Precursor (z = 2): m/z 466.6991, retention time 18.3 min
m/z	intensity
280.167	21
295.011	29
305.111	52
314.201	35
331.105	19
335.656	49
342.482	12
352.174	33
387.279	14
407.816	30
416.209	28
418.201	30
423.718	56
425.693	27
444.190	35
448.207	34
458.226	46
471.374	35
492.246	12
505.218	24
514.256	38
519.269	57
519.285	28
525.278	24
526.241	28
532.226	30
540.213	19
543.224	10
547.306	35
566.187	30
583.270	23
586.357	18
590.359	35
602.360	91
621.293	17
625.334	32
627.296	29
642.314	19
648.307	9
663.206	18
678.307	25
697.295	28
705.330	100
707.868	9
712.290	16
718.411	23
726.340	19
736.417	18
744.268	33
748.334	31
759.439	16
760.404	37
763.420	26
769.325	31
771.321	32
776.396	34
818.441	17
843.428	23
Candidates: {"YGEGM[+15.9949]GFR": "good, 90%"}
PTMs: oxidation on M5 | Calculated mass: 931.3858 Da | Precursor mass error: -2.3 ppm | Explained intensity: 14% | Bond coverage: 3 of 7 | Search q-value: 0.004 | Observed mass: 931.384 Da
Peak labels: [(519.269, "y_5-CH4SO+"), (526.241, "y_4+"), (583.270, "y_5+"), (648.307, "y_6-CH4SO+"), (705.330, "y_7-CH4SO+"), (769.325, "y_7+")]

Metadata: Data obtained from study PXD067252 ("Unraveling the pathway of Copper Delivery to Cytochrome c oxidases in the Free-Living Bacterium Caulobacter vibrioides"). Sample origin: Caulobacter vibrioides NA1000. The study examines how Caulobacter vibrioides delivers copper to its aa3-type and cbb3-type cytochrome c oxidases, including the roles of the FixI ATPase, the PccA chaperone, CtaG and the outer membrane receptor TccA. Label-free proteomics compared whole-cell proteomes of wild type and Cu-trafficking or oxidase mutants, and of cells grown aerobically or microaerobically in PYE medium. Protease: trypsin. Tandem mass spectra were obtained on timsTOF Pro.